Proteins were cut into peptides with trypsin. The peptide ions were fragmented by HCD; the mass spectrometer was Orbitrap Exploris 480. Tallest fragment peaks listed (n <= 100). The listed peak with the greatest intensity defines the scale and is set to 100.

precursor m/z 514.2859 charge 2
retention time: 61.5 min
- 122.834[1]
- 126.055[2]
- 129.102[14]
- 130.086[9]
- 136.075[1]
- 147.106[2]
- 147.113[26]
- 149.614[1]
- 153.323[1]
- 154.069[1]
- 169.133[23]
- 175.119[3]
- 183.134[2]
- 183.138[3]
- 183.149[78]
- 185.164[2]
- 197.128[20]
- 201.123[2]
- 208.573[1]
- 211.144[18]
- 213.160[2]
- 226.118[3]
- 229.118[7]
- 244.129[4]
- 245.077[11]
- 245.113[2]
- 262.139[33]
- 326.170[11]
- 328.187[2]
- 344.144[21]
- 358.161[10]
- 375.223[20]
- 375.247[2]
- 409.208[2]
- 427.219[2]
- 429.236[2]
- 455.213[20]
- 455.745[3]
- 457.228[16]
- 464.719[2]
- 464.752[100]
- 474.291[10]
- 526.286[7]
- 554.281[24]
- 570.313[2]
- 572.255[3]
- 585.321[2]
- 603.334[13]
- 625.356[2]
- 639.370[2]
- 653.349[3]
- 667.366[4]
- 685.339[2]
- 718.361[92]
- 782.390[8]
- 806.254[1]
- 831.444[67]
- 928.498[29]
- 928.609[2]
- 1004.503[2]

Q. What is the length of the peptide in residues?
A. The peptide has 9 residues.

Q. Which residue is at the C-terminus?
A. Lysine, written K.

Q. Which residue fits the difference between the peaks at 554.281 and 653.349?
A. The two peaks differ by 99.068; this matches valine (V), residue mass 99.068.

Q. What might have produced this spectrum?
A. VPIDEVIDK
Conf.: near certain

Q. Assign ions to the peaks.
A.
- 129.102: y1-H2O
- 130.086: y1-NH3
- 147.113: y1
- 169.133: a2
- 183.149: internal PI-CO
- 185.164: internal VI-CO
- 197.128: b2
- 201.123: internal ID-CO
- 211.144: internal PI
- 213.160: internal VI
- 229.118: internal ID
- 244.129: y2-H2O
- 245.077: internal DE
- 245.113: y2-NH3
- 262.139: y2
- 326.170: internal PID
- 328.187: internal VID
- 344.144: internal DEV
- 358.161: internal IDE
- 375.223: y3
- 455.213: internal PIDE
- 455.745: y8-H2O++
- 457.228: internal IDEV
- 464.752: y8++
- 474.291: y4
- 526.286: a5
- 554.281: b5
- 585.321: y5-H2O
- 603.334: y5
- 625.356: a6
- 653.349: b6
- 667.366: internal PIDEVI
- 718.361: y6
- 831.444: y7
- 928.498: y8